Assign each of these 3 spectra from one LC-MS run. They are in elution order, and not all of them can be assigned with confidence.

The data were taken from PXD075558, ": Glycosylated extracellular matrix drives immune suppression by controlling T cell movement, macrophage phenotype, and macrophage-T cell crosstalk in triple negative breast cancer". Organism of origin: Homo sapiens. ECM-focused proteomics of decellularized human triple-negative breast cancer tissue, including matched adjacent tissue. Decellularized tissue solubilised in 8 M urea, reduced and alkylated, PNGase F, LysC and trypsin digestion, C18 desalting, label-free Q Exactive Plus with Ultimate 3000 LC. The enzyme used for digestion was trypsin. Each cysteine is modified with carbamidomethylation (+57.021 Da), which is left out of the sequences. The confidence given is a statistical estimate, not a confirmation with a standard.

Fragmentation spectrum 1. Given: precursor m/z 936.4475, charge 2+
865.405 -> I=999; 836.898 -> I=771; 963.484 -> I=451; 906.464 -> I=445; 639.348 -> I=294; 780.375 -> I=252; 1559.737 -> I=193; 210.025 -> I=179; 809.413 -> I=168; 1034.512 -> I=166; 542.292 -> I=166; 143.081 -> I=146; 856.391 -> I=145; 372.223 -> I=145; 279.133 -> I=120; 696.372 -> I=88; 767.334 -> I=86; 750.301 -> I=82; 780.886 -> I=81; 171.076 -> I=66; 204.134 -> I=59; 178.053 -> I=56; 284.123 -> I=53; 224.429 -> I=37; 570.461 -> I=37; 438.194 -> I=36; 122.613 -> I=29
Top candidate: VGPP[+15.9949]GSNGNP[+15.9949]GPP[+15.9949]GPPGPSGK, very low, 35%
Observed mass: 1870.880 Da
Peaks accounted for:
mz,ion
963.48,y(11)
906.46,y(10)
639.35,y(7)
809.41,y(9)
542.29,y(6)
696.37,y(8)
204.13,y(2)
438.19,P[+15.9949]GPP[+15.9949]G internal

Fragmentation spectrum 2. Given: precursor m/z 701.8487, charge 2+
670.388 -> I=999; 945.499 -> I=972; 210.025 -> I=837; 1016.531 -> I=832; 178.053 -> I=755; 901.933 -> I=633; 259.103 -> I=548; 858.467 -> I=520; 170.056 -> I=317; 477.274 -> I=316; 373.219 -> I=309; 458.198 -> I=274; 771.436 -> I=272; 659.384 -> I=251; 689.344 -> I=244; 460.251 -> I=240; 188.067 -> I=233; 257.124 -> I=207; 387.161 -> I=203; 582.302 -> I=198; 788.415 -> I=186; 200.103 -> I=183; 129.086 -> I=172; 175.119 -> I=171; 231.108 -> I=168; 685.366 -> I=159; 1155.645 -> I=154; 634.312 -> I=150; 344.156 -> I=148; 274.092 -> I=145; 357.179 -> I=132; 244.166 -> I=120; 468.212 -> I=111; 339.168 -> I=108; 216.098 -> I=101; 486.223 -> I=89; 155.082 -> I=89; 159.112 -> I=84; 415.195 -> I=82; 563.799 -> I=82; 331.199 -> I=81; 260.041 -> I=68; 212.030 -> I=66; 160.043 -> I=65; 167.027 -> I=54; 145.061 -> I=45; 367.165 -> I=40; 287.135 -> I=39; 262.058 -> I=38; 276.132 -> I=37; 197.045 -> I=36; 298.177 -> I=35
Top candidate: [+43.0058]-SGAQASSTPLSPTR, fairly high, 90%
Theoretical neutral mass: 1401.6848 Da
Precursor mass error: -1.4 ppm
Taxon: Homo sapiens
Observed mass: 1401.683 Da
Peaks accounted for:
mz,ion
670.39,y(6)
945.50,y(9)
1016.53,y(10)
259.10,b(3)
858.47,y(8)
170.06,b(2)-H2O
373.22,y(3)
458.20,b(5)
771.44,y(7)
460.25,y(4)
188.07,b(2)
257.12,GAQ internal
387.16,b(4)
200.10,AQ internal
175.12,y(1)
231.11,a(3)
563.80,y(11)-H2O++
287.14,QAS internal
298.18,PLS internal

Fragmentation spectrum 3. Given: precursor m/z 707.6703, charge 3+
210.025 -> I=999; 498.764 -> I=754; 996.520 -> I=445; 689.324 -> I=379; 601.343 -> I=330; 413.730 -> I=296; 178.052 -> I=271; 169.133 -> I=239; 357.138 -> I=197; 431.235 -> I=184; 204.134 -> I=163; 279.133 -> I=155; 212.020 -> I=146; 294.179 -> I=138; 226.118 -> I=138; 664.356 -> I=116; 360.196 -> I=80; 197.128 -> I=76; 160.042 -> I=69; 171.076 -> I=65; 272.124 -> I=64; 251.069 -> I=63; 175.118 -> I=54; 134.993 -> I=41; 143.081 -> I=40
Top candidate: GSP[+15.9949]GADGPAGAP[+15.9949]GTP[+15.9949]GPQGIAGQR, very low, 35%
Observed mass: 2119.989 Da
Peaks accounted for:
mz,ion
498.76,y(10)++
996.52,y(10)
601.34,y(6)
413.73,y(8)++
357.14,P[+15.9949]GAD internal
431.24,y(4)
226.12,GPA internal
360.20,y(3)
272.12,P[+15.9949]GT internal
175.12,y(1)